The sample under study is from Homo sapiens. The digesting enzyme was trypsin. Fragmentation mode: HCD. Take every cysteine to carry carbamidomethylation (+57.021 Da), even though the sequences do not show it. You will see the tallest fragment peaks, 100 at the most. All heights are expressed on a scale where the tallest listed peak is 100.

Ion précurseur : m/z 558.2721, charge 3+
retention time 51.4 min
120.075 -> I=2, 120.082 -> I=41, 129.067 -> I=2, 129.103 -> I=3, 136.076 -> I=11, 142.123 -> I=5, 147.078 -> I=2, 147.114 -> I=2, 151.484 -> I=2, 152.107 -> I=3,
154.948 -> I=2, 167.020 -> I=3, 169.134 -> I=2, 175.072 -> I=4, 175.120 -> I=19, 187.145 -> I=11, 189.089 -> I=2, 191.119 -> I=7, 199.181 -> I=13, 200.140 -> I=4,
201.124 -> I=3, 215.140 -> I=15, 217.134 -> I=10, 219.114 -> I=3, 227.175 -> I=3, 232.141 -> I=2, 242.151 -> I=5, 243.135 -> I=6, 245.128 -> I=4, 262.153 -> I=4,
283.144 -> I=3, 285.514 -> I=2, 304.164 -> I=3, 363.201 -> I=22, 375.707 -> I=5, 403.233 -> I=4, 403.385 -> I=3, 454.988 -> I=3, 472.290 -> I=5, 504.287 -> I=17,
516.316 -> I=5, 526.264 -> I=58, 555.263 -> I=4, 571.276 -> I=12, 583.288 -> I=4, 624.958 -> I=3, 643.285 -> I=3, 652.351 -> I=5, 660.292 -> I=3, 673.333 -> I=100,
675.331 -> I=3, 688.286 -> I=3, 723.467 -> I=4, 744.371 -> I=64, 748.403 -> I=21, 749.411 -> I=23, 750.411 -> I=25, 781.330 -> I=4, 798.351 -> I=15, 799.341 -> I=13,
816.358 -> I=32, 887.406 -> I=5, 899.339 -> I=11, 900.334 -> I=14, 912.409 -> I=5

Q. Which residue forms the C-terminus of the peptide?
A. The residue is arginine (R).

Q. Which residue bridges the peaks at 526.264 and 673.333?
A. The residue matching the gap of 147.069 is phenylalanine (F), residue mass 147.068.

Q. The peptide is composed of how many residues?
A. It contains 14 residues.

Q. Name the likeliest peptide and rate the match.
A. QLAEEMNIAFYTSR, 99%

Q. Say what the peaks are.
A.
  120.082 immonium F
  136.076 immonium Y
  175.120 y1
  189.089 TS internal
  191.119 AF-CO internal
  219.114 AF internal
  242.151 b2
  245.128 y2-NH3
  262.153 y2
  363.201 y3
  526.264 y4
  571.276 b5
  673.333 y5
  744.371 y6
  798.351 b7-H2O
  816.358 b7

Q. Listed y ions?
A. y1, y2, y3, y4, y5 and y6.

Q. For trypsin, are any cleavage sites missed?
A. No site was missed.